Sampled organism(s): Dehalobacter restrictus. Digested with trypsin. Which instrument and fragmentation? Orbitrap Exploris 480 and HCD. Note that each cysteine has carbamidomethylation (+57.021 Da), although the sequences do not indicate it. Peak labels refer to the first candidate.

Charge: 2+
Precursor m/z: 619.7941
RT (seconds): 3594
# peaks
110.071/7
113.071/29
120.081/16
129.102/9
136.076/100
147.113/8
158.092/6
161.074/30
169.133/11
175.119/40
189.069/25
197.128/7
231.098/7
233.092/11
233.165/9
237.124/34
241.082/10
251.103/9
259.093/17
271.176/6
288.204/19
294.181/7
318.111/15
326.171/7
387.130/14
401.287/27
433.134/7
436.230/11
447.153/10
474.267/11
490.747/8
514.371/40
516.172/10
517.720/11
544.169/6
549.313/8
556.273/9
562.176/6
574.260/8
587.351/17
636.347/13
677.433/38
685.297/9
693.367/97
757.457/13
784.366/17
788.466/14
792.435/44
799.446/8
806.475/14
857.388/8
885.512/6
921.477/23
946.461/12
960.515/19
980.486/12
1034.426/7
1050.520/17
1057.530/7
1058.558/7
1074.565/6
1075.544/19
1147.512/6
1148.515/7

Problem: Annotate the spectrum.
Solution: {"y1+": 175.119, "y3+": 436.230, "y4+": 549.313, "y5+": 636.347, "y6+": 693.367, "y7+": 792.435, "y8+": 921.477, "y9+": 1050.520, "b2+": 189.069, "b3+": 318.111, "b4+": 447.153, "y1-NH3+": 158.092, "a2+": 161.074, "F immonium": 120.081}

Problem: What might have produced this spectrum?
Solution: GMEEVGSLFNR
Confidence: 99%
Alternatives: none close
Probable co-eluting peptide: IHDTDHWEIPASGQGAGLIEVAR [z=4] - y4+ 474.267, y5+ 587.351, y7+ 757.457, y9+ 885.512, b8+ 1034.426, b9+ 1147.512